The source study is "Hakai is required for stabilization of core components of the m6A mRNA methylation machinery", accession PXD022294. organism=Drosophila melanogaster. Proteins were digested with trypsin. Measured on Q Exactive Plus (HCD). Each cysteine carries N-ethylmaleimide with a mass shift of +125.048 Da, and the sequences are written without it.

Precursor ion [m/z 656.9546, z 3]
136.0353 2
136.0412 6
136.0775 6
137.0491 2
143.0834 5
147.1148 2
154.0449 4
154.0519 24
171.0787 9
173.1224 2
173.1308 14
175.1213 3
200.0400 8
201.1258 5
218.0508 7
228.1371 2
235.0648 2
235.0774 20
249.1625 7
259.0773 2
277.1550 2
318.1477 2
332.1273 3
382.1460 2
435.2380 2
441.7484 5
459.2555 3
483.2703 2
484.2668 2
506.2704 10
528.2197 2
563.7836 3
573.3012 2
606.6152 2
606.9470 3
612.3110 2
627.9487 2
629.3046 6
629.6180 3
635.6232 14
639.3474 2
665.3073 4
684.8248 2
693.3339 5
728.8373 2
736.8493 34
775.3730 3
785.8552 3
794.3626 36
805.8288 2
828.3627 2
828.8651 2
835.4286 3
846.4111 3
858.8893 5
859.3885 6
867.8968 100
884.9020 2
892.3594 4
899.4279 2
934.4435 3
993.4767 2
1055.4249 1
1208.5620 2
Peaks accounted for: [(175.1213, "y1"), (484.2668, "y4"), (441.7484, "y7++"), (506.2704, "y8++"), (563.7836, "y9++"), (629.3046, "y10++"), (693.3339, "y11++"), (736.8493, "y12++"), (794.3626, "y13++"), (867.8968, "y14++"), (627.9487, "y15+++"), (235.0774, "b2"), (382.1460, "b3"), (684.8248, "y11-NH3++"), (785.8552, "y13-NH3++"), (858.8893, "y14-H2O++"), (859.3885, "y14-NH3++"), (318.1477, "b3-CH4SO"), (635.6232, "prec-CH4SO+++")]
Hits:
1) SM(ox)FDSQMDELREAHTR (0.99)
Modifications: oxidation on M2; Chemical formula: C79H125N25O30S2; Calculated mass: 1967.8466 Da; Error: -2.3 ppm; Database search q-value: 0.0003; Protein's organism: Drosophila melanogaster; Stretches of unproven order: L10-E12, A13-T15